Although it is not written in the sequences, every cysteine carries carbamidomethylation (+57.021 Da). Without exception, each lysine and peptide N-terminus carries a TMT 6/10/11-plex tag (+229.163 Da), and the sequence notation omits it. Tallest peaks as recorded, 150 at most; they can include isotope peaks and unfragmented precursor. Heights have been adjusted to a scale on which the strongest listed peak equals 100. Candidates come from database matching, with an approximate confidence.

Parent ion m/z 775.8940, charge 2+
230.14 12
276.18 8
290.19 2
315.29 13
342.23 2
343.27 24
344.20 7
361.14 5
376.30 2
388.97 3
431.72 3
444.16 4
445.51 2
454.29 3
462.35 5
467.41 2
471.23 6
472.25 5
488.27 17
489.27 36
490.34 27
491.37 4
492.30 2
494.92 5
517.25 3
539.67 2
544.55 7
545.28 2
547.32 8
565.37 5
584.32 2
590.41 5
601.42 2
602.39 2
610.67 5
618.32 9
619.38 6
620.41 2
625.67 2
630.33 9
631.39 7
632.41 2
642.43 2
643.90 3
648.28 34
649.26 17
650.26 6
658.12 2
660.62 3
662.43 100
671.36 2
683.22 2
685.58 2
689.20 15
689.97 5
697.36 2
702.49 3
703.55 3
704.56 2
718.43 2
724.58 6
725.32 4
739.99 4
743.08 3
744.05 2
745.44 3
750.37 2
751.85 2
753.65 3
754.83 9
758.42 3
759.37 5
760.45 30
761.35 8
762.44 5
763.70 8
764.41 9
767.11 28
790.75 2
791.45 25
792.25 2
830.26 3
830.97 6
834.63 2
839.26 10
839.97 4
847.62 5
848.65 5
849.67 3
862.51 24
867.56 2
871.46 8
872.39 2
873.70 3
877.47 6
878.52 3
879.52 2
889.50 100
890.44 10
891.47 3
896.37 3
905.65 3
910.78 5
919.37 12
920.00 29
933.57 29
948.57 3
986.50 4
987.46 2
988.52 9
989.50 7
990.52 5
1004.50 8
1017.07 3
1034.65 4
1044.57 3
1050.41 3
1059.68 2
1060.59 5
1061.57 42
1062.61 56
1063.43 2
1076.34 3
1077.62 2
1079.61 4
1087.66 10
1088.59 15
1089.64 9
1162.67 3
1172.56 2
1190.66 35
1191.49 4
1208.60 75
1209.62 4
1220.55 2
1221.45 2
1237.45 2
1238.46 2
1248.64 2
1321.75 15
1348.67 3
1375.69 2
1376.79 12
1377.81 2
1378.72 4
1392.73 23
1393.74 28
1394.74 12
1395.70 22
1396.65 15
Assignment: LFGDEAAEQWR 99%
Elemental formula: C67[13C]4H104N17[15N]O21; Precursor mass error: +0.4 ppm; Matched intensity: 53%; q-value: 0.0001; Source protein: Peroxisomal leader peptide-processing protease (TYSND1, Q2T9J0); Position in protein: 150-160
Peaks accounted for: a1 at 315.29; b1 at 343.27; a2 at 462.35; y3 at 489.27; b2 at 490.34; b2 iso1 at 491.37; b3 at 547.32; y4 at 618.32; b4 at 662.43; y5-H2O at 671.36; y6 at 760.45; y6 iso1 at 761.35; prec-H2O(2+) at 767.11; b5 at 791.45; b6 at 862.51; y7-H2O at 871.46; y7 at 889.50; y7 iso1 at 890.44; b7 at 933.57; y8-H2O at 986.50; y8 at 1004.50; y9 at 1061.57; b8 at 1062.61; b8 iso1 at 1063.43; a9 at 1162.67; b9-H2O at 1172.56; b9 at 1190.66; y10 at 1208.60; y10 iso1 at 1209.62; b10 at 1376.79; b10 iso1 at 1377.81

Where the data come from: The sample under study is from Homo sapiens. Experimental condition: run type: fraction series; strain: Jurkat; material: cells; health: T-cell acute lymphoblastic leukemia cell line; time: 4 hours; tmt channels: vehicle (DMSO) x3, ALV1 1 µM, ALV2 1 µM; fraction: 11. Protein digestion was performed with trypsin. Instrument = Orbitrap Fusion Lumos; fragmentation = CID. Fragment masses are of low resolution, good to about 0.5 m/z.